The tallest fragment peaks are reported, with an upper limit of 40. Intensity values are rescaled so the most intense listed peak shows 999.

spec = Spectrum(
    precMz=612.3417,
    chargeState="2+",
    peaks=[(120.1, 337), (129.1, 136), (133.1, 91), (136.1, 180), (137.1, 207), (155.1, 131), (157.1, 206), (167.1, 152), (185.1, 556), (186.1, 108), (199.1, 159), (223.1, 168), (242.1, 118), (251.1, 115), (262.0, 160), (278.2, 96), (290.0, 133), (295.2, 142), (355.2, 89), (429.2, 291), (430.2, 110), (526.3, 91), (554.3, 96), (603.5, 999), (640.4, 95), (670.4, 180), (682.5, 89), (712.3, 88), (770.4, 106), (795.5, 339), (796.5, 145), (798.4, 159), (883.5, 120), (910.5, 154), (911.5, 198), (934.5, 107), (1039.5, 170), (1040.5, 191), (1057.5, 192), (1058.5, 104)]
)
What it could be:
1) R[+10.0083]FDLQQLQR[+10.0083] [secure]
Theoretical neutral mass: 1222.6685 Da
Precursor error: +0.2 ppm
Matched intensity: 63%
Source protein: Protein CASP (CUX1, Q13948)
Species: Homo sapiens
Precursor neutral mass: 1222.669 Da
Order taken from the database: none
Peak assignments:
120.1: imm F
167.1: y1-H2O
185.1: y1
295.2: y2-H2O
429.2: b3
430.2: b3 M+1
554.3: y4
603.5: precursor-H2O++
670.4: b5
682.5: y5
770.4: a6
795.5: y6
796.5: y6 M+1
798.4: b6
883.5: a7
910.5: y7
911.5: b7
1039.5: b8
1057.5: y8
1058.5: y8 M+1

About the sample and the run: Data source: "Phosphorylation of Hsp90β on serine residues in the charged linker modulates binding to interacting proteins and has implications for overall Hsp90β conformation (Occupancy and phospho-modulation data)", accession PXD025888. The sample was sourced from Homo sapiens. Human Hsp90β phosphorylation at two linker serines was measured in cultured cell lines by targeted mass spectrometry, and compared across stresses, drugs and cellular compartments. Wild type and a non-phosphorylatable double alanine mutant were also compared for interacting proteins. Recorded on Orbitrap Fusion. Expect fragment mass errors of up to 0.5 m/z.